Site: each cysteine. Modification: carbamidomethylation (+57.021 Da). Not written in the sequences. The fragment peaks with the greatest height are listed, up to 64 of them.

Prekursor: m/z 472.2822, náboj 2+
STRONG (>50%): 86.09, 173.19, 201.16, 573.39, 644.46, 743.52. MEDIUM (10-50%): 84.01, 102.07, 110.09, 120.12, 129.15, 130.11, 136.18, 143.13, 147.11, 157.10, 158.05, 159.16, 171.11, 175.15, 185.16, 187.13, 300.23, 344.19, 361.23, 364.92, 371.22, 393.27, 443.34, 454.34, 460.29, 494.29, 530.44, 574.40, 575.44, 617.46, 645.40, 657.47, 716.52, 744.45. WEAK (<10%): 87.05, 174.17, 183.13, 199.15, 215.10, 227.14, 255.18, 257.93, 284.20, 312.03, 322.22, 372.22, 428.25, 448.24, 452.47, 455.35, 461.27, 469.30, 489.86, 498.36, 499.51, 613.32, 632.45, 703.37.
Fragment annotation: 175.15 [y1], 361.23 [y3], 460.29 [y4], 573.39 [y5], 644.46 [y6], 743.52 [y7], 201.16 [b2], 300.23 [b3], 371.22 [b4], 157.10 [y1-H2O], 344.19 [y3-NH3], 183.13 [b2-H2O], 173.19 [a2], 86.09 [L/I immonium], 461.27 [y4 isotope], 574.40 [y5 isotope], 645.40 [y6 isotope], 744.45 [y7 isotope]
Proposed sequence: SLVALVGER
Posterior probability: 0.99
Modifications: none | Formula: C41H74N12O13 | Monoisotopic mass: 942.5498 Da | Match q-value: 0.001

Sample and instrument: The sample comes from Toxoplasma gondii. Proteins were subjected to digestion with trypsin. Analysis was carried out on Orbitrap Eclipse. MS2 resolution: low (0.5 m/z tolerance).